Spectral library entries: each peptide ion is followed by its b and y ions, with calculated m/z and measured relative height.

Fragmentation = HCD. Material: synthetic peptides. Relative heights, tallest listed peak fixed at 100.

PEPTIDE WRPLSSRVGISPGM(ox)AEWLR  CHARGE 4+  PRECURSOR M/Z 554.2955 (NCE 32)
  697.389:100 b13^2
  620.352:62 b11^2
  674.362:49 y5
  603.325:34 y4
  474.282:34 y3
  175.119:22 y1
  770.906:17 b14^2
  576.835:17 b10^2
  488.239:12 y8^2
  806.425:8 b15^2
  878.419:8 y7
  343.188:7 b2
  288.203:6 y2
  411.202:6 y6^2
  870.946:5 b16^2
  520.293:4 b9^2

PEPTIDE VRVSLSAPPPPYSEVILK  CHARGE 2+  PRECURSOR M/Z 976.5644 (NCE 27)
  713.430:100 b7
  790.428:84 b15^2
  740.893:62 b14^2
  260.197:45 y2
  1239.698:44 y11
  147.113:36 y1
  1579.848:35 b15
  846.970:29 b16^2
  1480.779:27 b14
  373.281:25 y3
  632.856:20 b12^2
  810.483:20 b8
  454.272:17 b9^2
  676.372:16 b13^2
  1692.932:14 b16
  472.349:14 y4
  1142.646:14 y10
  907.536:13 b9

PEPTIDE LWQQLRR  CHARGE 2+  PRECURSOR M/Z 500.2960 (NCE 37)
  175.119:100 y1
  443.754:59 y6^2
  300.171:36 b2
  700.421:25 y5
  350.714:19 y5^2
  825.473:15 b6
  572.363:13 y4
  428.229:8 b3
  886.501:6 y6
  331.220:4 y2
  286.685:4 y4^2
  669.372:3 b5

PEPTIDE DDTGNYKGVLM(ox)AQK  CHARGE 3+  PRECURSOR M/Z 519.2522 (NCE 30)
  663.348:100 y12^2
  612.824:71 y11^2
  231.061:50 b2
  762.418:46 y7
  606.328:29 y5
  493.244:22 y4
  584.313:16 y10^2
  147.113:16 y1
  346.208:13 y3
  890.513:13 y8
  527.292:13 y9^2
  720.861:12 y13^2
  445.760:8 y8^2
  303.668:7 y5^2
  705.396:6 y6
  275.171:5 y2
  851.353:5 b8
  332.109:5 b3
  1053.576:3 y9
  950.421:3 b9